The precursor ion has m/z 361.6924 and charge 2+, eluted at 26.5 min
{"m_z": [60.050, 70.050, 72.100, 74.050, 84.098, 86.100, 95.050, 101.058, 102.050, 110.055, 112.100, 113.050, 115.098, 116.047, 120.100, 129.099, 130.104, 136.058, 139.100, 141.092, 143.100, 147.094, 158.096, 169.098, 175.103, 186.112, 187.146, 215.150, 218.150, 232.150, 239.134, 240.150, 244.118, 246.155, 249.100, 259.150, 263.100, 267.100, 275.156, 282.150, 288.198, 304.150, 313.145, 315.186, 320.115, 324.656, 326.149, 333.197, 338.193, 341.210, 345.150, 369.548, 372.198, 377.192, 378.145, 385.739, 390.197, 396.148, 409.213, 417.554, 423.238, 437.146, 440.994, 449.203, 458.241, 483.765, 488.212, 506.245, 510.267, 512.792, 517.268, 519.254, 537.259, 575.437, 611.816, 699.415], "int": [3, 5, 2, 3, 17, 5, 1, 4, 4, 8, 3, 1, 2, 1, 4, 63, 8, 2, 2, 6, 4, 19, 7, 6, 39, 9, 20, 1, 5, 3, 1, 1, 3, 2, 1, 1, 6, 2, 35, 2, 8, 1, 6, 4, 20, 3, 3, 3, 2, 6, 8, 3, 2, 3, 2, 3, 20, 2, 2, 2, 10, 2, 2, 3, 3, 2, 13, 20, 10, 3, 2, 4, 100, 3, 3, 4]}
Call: GKFDGAK - moderate, 70%; something unlisted - very weak, 30%
Identified fragments:
m/z 169.098: b2-NH3+
m/z 218.150: y2+
m/z 244.118: b5-H2O++
m/z 315.186: b3-H2O+
m/z 333.197: b3+
m/z 390.197: y4+
m/z 488.212: b5-NH3+
m/z 519.254: y5-H2O+
m/z 537.259: y5+

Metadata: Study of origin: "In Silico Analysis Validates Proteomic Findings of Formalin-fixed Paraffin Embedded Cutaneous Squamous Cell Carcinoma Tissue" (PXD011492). Organism of origin: Homo sapiens. Laser-capture microdissected FFPE tissue was extracted in RapiGest/TEAB with heat, reduced with TCEP, alkylated with iodoacetamide, digested with trypsin and desalted on Oasis HLB. Label-free LC-MS/MS was run on an LTQ Orbitrap. The sample: material: skin tissue, formalin-fixed paraffin-embedded, laser-capture microdissected; clinical group: cutaneous squamous cell carcinoma tumor. The sample was digested using trypsin. Spectra were acquired on LTQ Orbitrap.